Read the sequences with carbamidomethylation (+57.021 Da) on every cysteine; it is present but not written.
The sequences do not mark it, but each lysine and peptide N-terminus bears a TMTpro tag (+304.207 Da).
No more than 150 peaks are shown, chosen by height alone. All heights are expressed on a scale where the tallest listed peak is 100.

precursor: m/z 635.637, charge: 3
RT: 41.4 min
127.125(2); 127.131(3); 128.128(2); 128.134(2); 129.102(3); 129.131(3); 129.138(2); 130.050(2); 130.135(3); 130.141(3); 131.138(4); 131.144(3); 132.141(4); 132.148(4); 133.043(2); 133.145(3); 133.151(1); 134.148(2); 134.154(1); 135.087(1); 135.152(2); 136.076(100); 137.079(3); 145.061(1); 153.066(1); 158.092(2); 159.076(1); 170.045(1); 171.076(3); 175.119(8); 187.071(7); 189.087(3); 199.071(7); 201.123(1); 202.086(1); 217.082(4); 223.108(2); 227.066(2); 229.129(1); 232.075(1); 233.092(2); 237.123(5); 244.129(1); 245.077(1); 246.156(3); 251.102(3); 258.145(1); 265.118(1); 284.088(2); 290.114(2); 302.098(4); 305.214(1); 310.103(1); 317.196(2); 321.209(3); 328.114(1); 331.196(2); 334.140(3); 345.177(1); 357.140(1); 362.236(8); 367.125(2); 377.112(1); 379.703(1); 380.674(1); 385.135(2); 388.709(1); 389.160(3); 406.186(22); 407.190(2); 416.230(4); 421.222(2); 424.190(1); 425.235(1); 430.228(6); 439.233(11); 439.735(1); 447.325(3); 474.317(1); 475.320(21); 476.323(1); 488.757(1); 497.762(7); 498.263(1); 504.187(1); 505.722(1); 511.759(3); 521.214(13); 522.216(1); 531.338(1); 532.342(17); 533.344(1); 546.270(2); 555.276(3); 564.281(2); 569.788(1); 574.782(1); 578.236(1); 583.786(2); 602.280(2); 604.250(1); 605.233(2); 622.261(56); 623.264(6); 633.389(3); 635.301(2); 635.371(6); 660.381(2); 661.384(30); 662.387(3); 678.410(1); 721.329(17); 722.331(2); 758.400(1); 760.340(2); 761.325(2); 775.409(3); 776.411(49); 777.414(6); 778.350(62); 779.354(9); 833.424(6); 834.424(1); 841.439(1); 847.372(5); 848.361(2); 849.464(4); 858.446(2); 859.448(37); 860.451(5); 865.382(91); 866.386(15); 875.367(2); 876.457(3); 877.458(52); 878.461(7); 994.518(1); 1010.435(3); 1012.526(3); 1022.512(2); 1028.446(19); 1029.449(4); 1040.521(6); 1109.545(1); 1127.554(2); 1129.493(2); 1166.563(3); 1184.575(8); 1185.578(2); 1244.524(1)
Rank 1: GLGEDTYSGVTDCAR (prob. 0.99)
Modified residues: only the fixed ones
Molecular formula: C72[13C]7H126N20[15N]2O30S
Monoisotopic mass: 1903.8906 Da
Matched intensity: 88%
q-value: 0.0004
From protein: Mitochondrial glutamate carrier 2 (Slc25a18, Q9DB41)
Location: 260-274
Organism: Mus musculus
Measured neutral mass: 1903.889 Da
Residues whose order the peaks leave open: none
Fragment ions:
127.125: tag reporter
127.131: tag reporter
128.128: tag reporter
128.134: tag reporter
129.131: tag reporter
129.138: tag reporter
130.135: tag reporter
130.141: tag reporter
131.138: tag reporter
131.144: tag reporter
132.141: tag reporter
132.148: tag reporter
133.043: imm. C(cam)
133.145: tag reporter
133.151: tag reporter
134.148: tag reporter
134.154: tag reporter
135.152: tag reporter
136.076: imm. Y
137.079: imm. Y M+1
145.061: int SG
158.092: y1-NH3
159.076: int GE-CO
175.119: y1
187.071: int GE
189.087: int DT-CO
199.071: int DT-H2O
201.123: int VT
217.082: int DT
223.108: int YS-CO
227.066: int ED-H2O
229.129: y2-NH3
232.075: int CA
233.092: int YS-H2O
237.123: int TY-CO
244.129: int SGV
245.077: int ED
246.156: y2
251.102: int YS
258.145: int GVT
265.118: int TY
284.088: int GED-H2O
302.098: int GED
305.214: cleaved tag
345.177: int SGVT
362.236: b1
377.112: int TDC
380.674: y7-H2O++
389.160: y3-NH3
406.186: y3
407.190: int YSGV
424.190: y8-H2O++
447.325: a2
475.320: b2
476.323: b2 M+1
504.187: y4-NH3
505.722: y9-H2O++
521.214: y4
522.216: y4 M+1
532.342: b3
533.344: b3 M+1
604.250: y5-H2O
605.233: y5-NH3
622.261: y5
623.264: y5 M+1
633.389: a4
661.384: b4
662.387: b4 M+1
721.329: y6
722.331: y6 M+1
758.400: b5-H2O
760.340: y7-H2O
761.325: y7-NH3
776.411: b5
777.414: b5 M+1
778.350: y7
779.354: y7 M+1
847.372: y8-H2O
848.361: y8-NH3
849.464: a6
859.448: b6-H2O
860.451: b6-H2O M+1
865.382: y8
866.386: y8 M+1
877.458: b6
878.461: b6 M+1
1010.435: y9-H2O
1012.526: a7
1022.512: b7-H2O
1028.446: y9
1029.449: y9 M+1
1040.521: b7
1109.545: b8-H2O
1127.554: b8
1129.493: y10
1166.563: b9-H2O
1184.575: b9
1185.578: b9 M+1
1244.524: y11

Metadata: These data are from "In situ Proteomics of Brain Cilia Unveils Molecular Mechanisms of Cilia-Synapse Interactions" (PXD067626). Organism: Mus musculus. The sample: extract: streptavidin-enriched biotinylated proteins; fraction: fraction 2. Protein cleavage by trypsin. The peptide ions were fragmented by HCD.